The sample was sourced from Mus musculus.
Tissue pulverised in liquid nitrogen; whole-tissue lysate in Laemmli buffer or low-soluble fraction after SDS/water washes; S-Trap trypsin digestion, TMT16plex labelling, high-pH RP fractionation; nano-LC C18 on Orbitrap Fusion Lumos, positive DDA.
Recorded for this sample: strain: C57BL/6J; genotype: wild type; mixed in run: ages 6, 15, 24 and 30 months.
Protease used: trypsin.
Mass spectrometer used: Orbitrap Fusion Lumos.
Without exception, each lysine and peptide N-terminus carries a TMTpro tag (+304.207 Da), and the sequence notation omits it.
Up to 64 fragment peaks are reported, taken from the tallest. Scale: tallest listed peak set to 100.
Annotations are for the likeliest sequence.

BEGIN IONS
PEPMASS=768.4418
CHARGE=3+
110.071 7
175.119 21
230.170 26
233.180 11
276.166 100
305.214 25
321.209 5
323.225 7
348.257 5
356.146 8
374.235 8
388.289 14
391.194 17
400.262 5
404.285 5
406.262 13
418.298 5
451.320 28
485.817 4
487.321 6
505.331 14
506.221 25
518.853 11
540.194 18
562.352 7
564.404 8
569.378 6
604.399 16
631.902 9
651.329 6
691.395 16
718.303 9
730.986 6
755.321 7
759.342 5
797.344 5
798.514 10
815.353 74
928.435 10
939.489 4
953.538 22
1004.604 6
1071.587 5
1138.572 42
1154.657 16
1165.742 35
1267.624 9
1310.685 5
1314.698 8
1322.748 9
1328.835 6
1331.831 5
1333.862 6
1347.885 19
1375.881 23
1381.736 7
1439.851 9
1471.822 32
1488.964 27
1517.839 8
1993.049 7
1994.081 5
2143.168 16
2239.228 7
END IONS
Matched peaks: y(1) 175.12, y(2) 276.17, y(3) 391.19, y(4) 506.22, y(6) 718.30, y(7) 815.35, y(8) 928.44, y(10) 1138.57, y(11) 1267.62, b(1) 406.26, b(2) 505.33, b(3) 604.40, b(4)++ 518.85, b(5) 1165.74, b(6)++ 631.90, b(7) 1375.88, b(8) 1488.96, y(7)-H2O 797.34, b(2)-H2O 487.32, a(7) 1347.89, internal-PPDDD 540.19, internal-KE 562.35, cleaved tag 305.21
Assignment: TVVKEPLLPPDDDTR 99%
PTMs: only the fixed ones
Chemical formula: C90[13C]14H173N21[15N]4O32
Calculated mass: 2302.3030 Da
Share of listed intensity explained: 58%
Cleavages seen: 13 of 14
Source protein: Cadherin-1 (Cdh1, P09803)
Location: 737-751
Taxon: Mus musculus
Observed mass: 2302.304 Da
Order taken from the database: P10-D11